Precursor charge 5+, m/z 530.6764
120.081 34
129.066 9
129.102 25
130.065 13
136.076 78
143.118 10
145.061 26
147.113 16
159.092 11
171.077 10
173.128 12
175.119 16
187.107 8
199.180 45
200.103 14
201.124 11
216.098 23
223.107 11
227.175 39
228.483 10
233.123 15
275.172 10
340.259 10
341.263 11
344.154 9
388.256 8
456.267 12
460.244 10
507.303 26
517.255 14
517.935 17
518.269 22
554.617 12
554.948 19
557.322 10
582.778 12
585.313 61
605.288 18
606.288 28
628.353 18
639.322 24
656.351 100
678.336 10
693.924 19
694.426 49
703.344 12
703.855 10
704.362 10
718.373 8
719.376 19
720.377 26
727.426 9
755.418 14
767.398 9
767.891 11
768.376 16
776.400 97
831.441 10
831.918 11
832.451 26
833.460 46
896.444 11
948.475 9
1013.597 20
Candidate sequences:
  RLWEAVSGAQPVGREEVEHMIQK, probability 90%
Modified residues: none; Chemical formula: C115H185N35O35S; Explained intensity: 40%; Bonds covered: 9 of 22; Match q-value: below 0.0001; Protein: Zinc finger protein 346 (ZNF346, Q9UL40); Residues: 43-65; Species: Homo sapiens; Precursor neutral mass: 2648.346 Da
Fragment matches: {"y1-H2O": 129.102, "y1": 147.113, "imm. W": 159.092, "SGA internal": 216.098, "y2": 275.172, "SGAQ internal": 344.154, "y3": 388.256, "b3": 456.267, "y13³⁺": 517.935, "y13³⁺+i": 518.269, "a4": 557.322, "b4": 585.313, "a5": 628.353, "b5-NH3": 639.322, "b5": 656.351, "y11²⁺": 678.336, "a6": 727.426, "b6": 755.418, "y13-NH3²⁺": 767.891, "y6-NH3": 768.376, "y13²⁺": 776.400, "y14-NH3²⁺": 831.918}

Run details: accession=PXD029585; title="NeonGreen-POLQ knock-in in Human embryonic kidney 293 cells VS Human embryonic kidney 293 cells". Taxon: Homo sapiens. Pull-down of endogenously NeonGreen-tagged DNA polymerase theta (Polθ) from nuclear extracts of HEK-293T knock-in cells to identify its binding partners, compared with the same beads incubated in extracts of untagged parental HEK cells. The study addresses how Polθ repairs DNA double-strand breaks in mitosis and interacts with homologous recombination proteins; three independent experiments were analysed. Enzymatic digestion was performed using trypsin. The instrument in this experiment was Orbitrap Exploris 480; ions were fragmented by HCD.